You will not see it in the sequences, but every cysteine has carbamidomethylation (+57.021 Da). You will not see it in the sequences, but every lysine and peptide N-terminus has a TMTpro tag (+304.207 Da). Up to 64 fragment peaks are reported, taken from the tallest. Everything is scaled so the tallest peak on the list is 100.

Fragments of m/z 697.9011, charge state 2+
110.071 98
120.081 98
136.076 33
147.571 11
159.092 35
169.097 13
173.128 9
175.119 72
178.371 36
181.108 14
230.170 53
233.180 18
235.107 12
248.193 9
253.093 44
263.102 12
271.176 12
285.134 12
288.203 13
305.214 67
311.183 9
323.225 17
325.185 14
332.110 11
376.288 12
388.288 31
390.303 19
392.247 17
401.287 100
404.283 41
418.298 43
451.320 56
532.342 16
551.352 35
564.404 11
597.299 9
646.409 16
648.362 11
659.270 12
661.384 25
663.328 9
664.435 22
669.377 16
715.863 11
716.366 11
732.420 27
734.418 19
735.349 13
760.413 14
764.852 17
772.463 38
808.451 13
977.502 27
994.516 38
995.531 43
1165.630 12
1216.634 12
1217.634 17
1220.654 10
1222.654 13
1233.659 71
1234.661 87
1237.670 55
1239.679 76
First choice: INEAFDLLR
ID confidence: 99%
PTMs: only the fixed ones; Precursor mass error: -1.0 ppm; Share of listed intensity explained: 31%; Bond coverage: 7 of 8; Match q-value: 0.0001; From protein: Alcohol dehydrogenase 1 (Adh1, P00329); Location: 356-364; Taxon: Mus musculus
Identified fragments:
110.071 98 unknown
120.081 98 Imm-F
136.076 33 unknown
147.571 11 unknown
159.092 35 unknown
169.097 13 unknown
173.128 9 unknown
175.119 72 y1
178.371 36 unknown
181.108 14 unknown
230.170 53 unknown
233.180 18 unknown
235.107 12 unknown
248.193 9 unknown
253.093 44 unknown
263.102 12 unknown
271.176 12 y2-NH3
285.134 12 unknown
288.203 13 y2
305.214 67 tag ion
311.183 9 unknown
323.225 17 unknown
325.185 14 unknown
332.110 11 unknown
376.288 12 unknown
388.288 31 unknown
390.303 19 a1
392.247 17 unknown
401.287 100 y3
404.283 41 unknown
418.298 43 b1
451.320 56 unknown
532.342 16 b2
551.352 35 unknown
564.404 11 unknown
597.299 9 unknown
646.409 16 unknown
648.362 11 unknown
659.270 12 unknown
661.384 25 b3
663.328 9 unknown
664.435 22 unknown
669.377 16 unknown
715.863 11 unknown
716.366 11 unknown
732.420 27 b4
734.418 19 y6
735.349 13 unknown
760.413 14 unknown
764.852 17 unknown
772.463 38 unknown
808.451 13 unknown
977.502 27 y8
994.516 38 b6
995.531 43 unknown
1165.630 12 unknown
1216.634 12 unknown
1217.634 17 unknown
1220.654 10 unknown
1222.654 13 unknown
1233.659 71 unknown
1234.661 87 unknown
1237.670 55 unknown
1239.679 76 unknown

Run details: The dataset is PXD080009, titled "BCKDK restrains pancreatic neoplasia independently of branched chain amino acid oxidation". The analysed material came from Mus musculus. The sample: material: pancreas tissue; extract: phosphopeptide enrichment (Fe-NTA). Digested with trypsin. Acquisition: HCD on Orbitrap Fusion Lumos.